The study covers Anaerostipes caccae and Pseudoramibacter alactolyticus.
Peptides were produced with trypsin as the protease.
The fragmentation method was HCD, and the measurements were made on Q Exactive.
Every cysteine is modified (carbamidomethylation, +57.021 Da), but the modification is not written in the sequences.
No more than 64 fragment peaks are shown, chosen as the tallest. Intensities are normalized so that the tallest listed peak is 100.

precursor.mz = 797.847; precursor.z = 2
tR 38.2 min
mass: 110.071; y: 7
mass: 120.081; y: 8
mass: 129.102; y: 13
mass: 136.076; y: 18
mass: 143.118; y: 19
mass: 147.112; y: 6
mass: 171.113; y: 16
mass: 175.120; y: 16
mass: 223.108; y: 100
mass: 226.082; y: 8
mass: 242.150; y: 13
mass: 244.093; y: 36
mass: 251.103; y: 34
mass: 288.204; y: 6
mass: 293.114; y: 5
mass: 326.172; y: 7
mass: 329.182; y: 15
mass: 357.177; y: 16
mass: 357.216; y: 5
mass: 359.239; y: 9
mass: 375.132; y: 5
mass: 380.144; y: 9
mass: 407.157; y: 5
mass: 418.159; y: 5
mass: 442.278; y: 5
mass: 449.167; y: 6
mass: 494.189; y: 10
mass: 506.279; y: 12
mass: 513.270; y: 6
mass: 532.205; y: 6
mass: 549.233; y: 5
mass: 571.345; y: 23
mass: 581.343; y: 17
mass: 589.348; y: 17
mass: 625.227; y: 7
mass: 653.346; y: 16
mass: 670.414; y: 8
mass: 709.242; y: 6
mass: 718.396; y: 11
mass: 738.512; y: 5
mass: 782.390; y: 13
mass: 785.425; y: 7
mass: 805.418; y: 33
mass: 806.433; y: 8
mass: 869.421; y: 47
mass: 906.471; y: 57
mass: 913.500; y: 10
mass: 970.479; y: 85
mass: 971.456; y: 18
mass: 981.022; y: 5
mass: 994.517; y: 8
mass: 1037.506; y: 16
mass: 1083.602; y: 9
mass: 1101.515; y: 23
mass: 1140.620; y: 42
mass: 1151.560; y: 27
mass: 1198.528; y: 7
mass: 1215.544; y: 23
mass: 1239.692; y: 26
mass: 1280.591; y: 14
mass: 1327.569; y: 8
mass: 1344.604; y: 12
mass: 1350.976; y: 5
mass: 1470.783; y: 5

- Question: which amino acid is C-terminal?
  R, arginine.

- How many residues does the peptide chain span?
  The peptide has 13 residues.

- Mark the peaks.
  a2+ 223.108
y8+ 970.479
y8-CH4SO+ 906.471
y7+ 869.421
b2+ 251.103
y7-CH4SO+ 805.418
y10-CH4SO+ 1151.560
y10+ 1215.544
y9+ 1101.515
immonium Y 136.076
y5-CH4SO+ 589.348
y5+ 653.346
y9-CH4SO+ 1037.506
y1+ 175.120
y11-CH4SO+ 1280.591
y6+ 782.390
y4+ 506.279
y11+ 1344.604
b4+ 494.189
y3+ 359.239
b3+ 380.144
immonium F 120.081
y11-NH3+ 1327.569
b5+ 625.227
y10-NH3+ 1198.528
internal MTSE 449.167
y2+ 288.204
b6-NH3+ 709.242
y4-CH4SO+ 442.278
internal ENM 375.132
internal YE 293.114
internal YEN 407.157

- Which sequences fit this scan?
  #1 SYENMTSEFM(+15.99)AIR, secure
Likely interfering peptide: DAGIVGLGGAGFPTHVK/2 at m/z 798.43, with y1+ 147.112, b3+ 244.093, b4+ 357.177, b6+ 513.270, y5+ 581.343, y11+ 1083.602, y12+ 1140.620, y13+ 1239.692